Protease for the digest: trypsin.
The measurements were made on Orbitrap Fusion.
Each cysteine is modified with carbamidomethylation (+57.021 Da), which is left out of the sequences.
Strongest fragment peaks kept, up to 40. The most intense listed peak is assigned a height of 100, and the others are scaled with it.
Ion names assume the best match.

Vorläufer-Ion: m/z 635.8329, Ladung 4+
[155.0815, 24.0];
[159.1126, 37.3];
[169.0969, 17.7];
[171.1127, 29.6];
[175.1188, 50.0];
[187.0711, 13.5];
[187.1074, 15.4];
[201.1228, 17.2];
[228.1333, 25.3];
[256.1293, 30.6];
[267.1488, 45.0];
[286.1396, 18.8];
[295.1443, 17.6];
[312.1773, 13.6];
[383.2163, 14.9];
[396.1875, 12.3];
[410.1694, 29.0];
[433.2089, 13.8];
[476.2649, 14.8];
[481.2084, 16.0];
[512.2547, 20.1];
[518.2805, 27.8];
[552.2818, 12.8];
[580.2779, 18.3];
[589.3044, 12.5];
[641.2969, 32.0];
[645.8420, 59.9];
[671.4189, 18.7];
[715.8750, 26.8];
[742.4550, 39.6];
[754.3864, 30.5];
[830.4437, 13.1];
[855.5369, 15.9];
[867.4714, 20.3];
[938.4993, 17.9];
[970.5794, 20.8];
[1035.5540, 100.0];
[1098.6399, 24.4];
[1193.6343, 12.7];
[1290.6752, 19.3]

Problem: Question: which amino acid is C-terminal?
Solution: R = arginine.

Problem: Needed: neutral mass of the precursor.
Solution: It is 2539.302 Da, since (m/z − 1.00728) × 4 gives that value.

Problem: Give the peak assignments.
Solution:
y1	175.1188
y2	312.1773
y3	383.2163
y4	512.2547
y5	641.2969
y6	754.3864
y7	867.4714
y8	938.4993
y9	1035.5540
y9²⁺	518.2805
y11	1193.6343
y12	1290.6752
y12²⁺	645.8420
b2	295.1443
b3	410.1694
b4	481.2084
b5	580.2779
y14-H2O²⁺	715.8750
a2	267.1488
a5	552.2818
PG internal	155.0815
SV-CO internal	159.1126
PA internal	169.0969
DA internal	187.0711
SV internal	187.1074
LS internal	201.1228
GTP internal	256.1293
DAV internal	286.1396
FDAV internal	433.2089

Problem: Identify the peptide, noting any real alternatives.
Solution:
1) FFDAVVGGLSVGTPGTPALLEEAHR (prob. 99%)
Apparently also in the isolation window: GIGADLAQALLAR (2+, m/z 634.87): b2 171.1127, b3 228.1333, y6 671.4189, y7 742.4550, y8 855.5369